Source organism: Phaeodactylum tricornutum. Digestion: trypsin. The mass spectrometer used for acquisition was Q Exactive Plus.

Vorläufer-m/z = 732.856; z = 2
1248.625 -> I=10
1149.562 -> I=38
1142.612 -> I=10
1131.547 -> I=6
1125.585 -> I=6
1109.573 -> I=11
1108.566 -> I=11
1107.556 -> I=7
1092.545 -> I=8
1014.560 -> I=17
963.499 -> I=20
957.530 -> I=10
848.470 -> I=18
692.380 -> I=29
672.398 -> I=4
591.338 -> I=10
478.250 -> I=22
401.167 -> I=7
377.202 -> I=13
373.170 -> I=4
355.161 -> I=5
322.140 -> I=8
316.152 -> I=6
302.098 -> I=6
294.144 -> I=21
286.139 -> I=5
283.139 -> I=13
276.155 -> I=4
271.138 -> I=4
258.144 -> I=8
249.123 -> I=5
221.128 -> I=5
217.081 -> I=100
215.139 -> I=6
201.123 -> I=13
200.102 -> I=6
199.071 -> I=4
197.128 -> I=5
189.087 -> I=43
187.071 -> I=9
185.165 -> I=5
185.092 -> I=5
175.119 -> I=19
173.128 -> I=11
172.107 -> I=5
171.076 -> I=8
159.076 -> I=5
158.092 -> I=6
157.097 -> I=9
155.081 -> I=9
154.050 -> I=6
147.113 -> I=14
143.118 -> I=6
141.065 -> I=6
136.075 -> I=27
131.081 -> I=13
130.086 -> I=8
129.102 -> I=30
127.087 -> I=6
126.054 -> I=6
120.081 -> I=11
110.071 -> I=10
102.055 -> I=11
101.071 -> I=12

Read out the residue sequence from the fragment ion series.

With a charge of 2+, the precursor at m/z 732.856 amounts to 1463.697 Da as a neutral molecule.

y series, C-terminal end first, starting from the mass of water plus a proton (19.018):
y1 147.113: +128.095 = K
y2 276.155: +129.042 = E
y3 377.202: +101.047 = T
y4 478.250: +101.048 = T
y5 591.338: +113.088 = L/I
y6 692.380: +101.042 = T
y 848.470: +156.090 = a gap consistent with R, or G + V
y 963.499: +115.029 = a gap consistent with D
y 1092.545: +129.046 = E
y 1149.562: +57.017 = G
y 1248.625: +99.063 = V
From the last y ion up to MH+: 216.08 = a gap consistent with D + T, or E + S

Here is the b series, read from the N-terminus and starting from a proton (1.007):
b2 217.081: +216.074 = a gap consistent with D + T, or E + S
b3 316.152: +99.071 = V
b4 373.170: +57.018 = G

The steps fix [gap 216.074]VGE[gap 115.029][gap 156.090]TLTTEK, where a mass stands for residues that they leave open. Leu and Ile weigh the same, so both are written L.

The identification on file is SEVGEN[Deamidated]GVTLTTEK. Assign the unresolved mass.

- SE: calculated 216.075, observed 216.074
- N[Deamidated]: calculated 115.027, observed 115.029
- GV: calculated 156.090, observed 156.090
Total: 1463.699 Da calculated, 1463.697 Da from the precursor.

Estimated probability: 99%
Assigned peaks:
mz,ion
147.113,y1
276.155,y2
377.202,y3
478.250,y4
591.338,y5
692.380,y6
848.470,y8
963.499,y9
1092.545,y10
1149.562,y11
1248.625,y12
217.081,b2
316.152,b3
373.170,b4
129.102,y1-H2O
130.086,y1-NH3
258.144,y2-H2O
1131.547,y11-H2O
199.071,b2-H2O
355.161,b4-H2O
189.087,a2
157.097,VG internal
159.076,GE-CO internal
173.128,VT-CO internal
187.071,GE internal
197.128,TL-H2O internal
201.123,VT internal
215.139,TL internal
286.139,EVG internal
302.098,GEN[Deamidated] internal
401.167,VGEN[Deamidated] internal
102.055,immonium E